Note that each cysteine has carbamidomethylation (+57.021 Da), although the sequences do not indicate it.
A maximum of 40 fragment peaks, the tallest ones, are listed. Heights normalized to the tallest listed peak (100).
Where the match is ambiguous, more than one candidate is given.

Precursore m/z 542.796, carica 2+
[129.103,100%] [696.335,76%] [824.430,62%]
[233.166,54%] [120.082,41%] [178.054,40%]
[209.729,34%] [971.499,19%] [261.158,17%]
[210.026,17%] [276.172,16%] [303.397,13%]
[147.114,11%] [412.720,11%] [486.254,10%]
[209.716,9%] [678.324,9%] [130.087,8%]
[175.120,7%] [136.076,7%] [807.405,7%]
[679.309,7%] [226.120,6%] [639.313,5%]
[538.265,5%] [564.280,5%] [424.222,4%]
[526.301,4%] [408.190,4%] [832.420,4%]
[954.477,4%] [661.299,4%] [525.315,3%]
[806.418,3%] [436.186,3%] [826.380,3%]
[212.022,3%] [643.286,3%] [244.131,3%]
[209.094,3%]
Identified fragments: 120.082: imm(F), 129.103: y1-H2O, 130.087: y1-NH3, 136.076: imm(Y), 147.114: y1, 233.166: a2, 244.131: y2-NH3, 261.158: b2, 276.172: FK internal, 412.720: b7^2+, 424.222: y3, 436.186: GTNY internal, 486.254: y8^2+, 538.265: y4, 639.313: y5, 678.324: y6-H2O, 679.309: y6-NH3, 696.335: y6, 806.418: b7-H2O, 807.405: b7-NH3, 824.430: b7, 954.477: y8-NH3, 971.499: y8
Rank 1: IFKGTNYNK 99%
PTMs: none; Elemental formula: C50H77N13O14; Share of listed intensity explained: 75%; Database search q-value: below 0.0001; Neutral mass: 1083.577 Da; Order not fixed by the main ion series: none

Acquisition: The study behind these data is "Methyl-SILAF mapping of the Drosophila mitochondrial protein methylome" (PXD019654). The analysed material came from Drosophila melanogaster. enzyme=trypsin. How were the ions fragmented? By HCD.